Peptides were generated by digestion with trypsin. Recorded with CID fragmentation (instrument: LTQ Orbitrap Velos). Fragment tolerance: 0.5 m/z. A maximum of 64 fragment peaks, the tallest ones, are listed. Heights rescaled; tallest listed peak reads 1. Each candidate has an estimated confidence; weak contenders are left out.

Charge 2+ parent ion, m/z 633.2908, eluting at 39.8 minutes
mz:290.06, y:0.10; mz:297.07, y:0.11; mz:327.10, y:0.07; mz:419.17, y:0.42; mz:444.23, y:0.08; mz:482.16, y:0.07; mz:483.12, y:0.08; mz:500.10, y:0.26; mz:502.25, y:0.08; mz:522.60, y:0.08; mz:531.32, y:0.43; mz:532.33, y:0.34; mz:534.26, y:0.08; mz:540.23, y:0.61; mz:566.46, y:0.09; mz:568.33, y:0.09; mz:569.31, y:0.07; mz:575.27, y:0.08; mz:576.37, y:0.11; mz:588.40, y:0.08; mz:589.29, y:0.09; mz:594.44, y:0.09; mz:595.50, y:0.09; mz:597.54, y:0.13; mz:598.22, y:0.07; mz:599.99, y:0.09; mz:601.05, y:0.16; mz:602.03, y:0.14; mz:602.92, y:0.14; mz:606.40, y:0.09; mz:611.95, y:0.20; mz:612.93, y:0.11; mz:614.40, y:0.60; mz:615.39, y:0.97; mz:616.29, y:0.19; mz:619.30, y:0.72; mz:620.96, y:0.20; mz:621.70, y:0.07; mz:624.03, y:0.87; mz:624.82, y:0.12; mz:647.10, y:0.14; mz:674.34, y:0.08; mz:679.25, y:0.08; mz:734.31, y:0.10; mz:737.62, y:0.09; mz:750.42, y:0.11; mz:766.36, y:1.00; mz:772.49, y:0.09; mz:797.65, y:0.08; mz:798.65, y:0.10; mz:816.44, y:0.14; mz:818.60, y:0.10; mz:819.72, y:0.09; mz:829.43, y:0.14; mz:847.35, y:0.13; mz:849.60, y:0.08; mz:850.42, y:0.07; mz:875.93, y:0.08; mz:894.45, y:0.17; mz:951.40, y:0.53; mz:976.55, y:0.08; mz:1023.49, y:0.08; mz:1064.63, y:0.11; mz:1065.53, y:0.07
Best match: ADQGQFSIEDR
Assignment confidence: 0.99
Mods: none
Calculated monoisotopic mass: 1264.5684 Da
Precursor mass error: -1.1 ppm
Intensity explained: 45%
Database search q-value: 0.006
Neutral mass: 1264.567 Da
Peptide ends: one end was not made by the enzyme
Residues the ladder does not order: D10-R11
Ion assignments:
mz,ion
290.06,y2+ +DR
419.17,y3+ +E
619.30,y5+ +SI
766.36,y6+ +F
894.45,y7+ +Q
951.40,y8+ +G
540.23,y9++ +Q
598.22,y10++ +D
500.10,b5+
734.31,b7+ +FS
847.35,b8+ +I
976.55,b9+ +E
297.07,b3-H2O+
482.16,b5-H2O+
483.12,b5-NH3+
829.43,b8-H2O+
624.03,parent-H2O++